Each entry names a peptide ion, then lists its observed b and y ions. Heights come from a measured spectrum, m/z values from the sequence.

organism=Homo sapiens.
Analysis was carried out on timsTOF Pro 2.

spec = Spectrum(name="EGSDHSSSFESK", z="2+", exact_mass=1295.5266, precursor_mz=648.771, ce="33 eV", mzs=[234.145,363.187,526.189,613.221,700.253,771.352,934.354,1150.428], intensities=[23,51,51,55,92,100,23,74], assignment=["y2","y3","b5","b6","b7","y7","b9","b11"])

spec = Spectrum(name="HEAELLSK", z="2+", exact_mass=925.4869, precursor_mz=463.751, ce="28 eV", mzs=[234.145,267.109,338.146,347.229,460.313,467.188,580.273,589.356,660.393,693.357,780.389,789.435], intensities=[44,49,33,56,14,60,100,14,32,9,15,16], assignment=["y2","b2","b3","y3","y4","b4","b5","y5","y6","b6","b7","y7"])

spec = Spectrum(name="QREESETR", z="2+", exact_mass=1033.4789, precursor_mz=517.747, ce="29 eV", mzs=[276.167,405.209,414.210,492.241,543.252,621.284,630.284,750.326,759.327,860.374], intensities=[100,72,40,42,23,91,68,74,23,81], assignment=["y2","y3","b3","y4","b4","y5","b5","y6","b6","b7"])

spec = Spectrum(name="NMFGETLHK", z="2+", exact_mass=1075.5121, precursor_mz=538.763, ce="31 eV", mzs=[246.091,284.172,393.159,397.256,450.181,498.303,627.346,680.271,684.367,831.436,930.414,962.476], intensities=[6,18,23,19,23,5,11,5,100,60,20,10], assignment=["b2","y2","b3","y3","b4","y4","y5","b6","y6","y7","b8","y8"])

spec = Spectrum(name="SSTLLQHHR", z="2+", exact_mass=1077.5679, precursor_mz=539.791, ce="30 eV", mzs=[276.119,312.178,389.203,449.237,502.287,577.295,630.346,690.379,767.405,803.464,904.511], intensities=[61,55,100,59,79,55,60,89,55,55,39], assignment=["b3","y2","b4","y3","b5","y4","b6","y5","b7","y6","y7"])

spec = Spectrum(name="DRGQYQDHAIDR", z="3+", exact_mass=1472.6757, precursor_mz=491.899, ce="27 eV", mzs=[290.146,306.167,329.157,363.680,403.230,432.186,457.215,474.267,500.715,536.234,611.326,620.279,726.353,748.337,863.364], intensities=[60,39,59,84,91,66,61,60,93,74,16,14,100,51,56], assignment=["y2","y5(2+)","b3","y6(2+)","y3","b7(2+)","b4","y4","b8(2+)","b9(2+)","y5","b5","y6","b6","b7"])

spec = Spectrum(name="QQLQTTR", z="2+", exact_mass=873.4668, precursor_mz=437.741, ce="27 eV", mzs=[257.124,276.167,370.208,377.214,505.273,618.357,700.362,746.416], intensities=[20,23,6,56,100,89,17,23], assignment=["b2","y2","b3","y3","y4","y5","b6","y6"])